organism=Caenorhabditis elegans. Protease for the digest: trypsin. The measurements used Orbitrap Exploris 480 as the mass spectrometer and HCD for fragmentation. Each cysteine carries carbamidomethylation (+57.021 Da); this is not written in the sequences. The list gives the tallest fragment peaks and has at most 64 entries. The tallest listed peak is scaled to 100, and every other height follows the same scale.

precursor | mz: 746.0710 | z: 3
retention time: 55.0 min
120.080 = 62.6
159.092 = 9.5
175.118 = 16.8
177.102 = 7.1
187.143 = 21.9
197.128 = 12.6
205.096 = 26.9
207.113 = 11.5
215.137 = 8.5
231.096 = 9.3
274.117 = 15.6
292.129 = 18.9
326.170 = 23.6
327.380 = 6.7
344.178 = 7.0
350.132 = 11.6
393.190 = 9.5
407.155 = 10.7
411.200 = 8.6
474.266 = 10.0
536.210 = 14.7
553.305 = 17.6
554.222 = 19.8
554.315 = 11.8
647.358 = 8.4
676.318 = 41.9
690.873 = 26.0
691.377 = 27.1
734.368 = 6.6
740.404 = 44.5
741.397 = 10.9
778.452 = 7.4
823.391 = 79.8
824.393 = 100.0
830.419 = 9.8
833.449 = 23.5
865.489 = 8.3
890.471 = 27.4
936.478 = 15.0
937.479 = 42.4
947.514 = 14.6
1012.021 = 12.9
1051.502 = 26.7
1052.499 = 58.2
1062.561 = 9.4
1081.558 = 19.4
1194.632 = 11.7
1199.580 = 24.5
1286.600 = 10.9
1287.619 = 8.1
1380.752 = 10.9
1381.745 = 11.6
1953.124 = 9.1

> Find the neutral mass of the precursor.
Subtract 1.00728 from the m/z and multiply the result by 3: 2235.191 Da.

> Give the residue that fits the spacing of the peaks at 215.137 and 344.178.
The spacing of 129.041 matches glutamate (E), whose residue mass is 129.043.

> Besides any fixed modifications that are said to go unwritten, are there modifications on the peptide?
No modifications to list.

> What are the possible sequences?
ITELNWVSVITDSPKPPPSR (confidence 0.99)

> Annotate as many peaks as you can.
immonium W = 159.092, y1 = 175.118, a2 = 187.143, b2-H2O = 197.128, b2 = 215.137, b3-H2O = 326.170, b3 = 344.178, y5 = 553.305, y12++ = 647.358, y13++ = 690.873, y13++ isotope = 691.377, y14++ = 740.404, y7 = 778.452, y15++ = 833.449, y8 = 865.489, y16++ = 890.471, y10 = 1081.558, y11 = 1194.632, y13 = 1380.752, y13 isotope = 1381.745

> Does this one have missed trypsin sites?
No site was missed.

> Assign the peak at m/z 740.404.
You are looking at y14++ at m/z 740.404, which corresponds to the last 14 residues (VSVITDSPKPPPSR), charge 2+.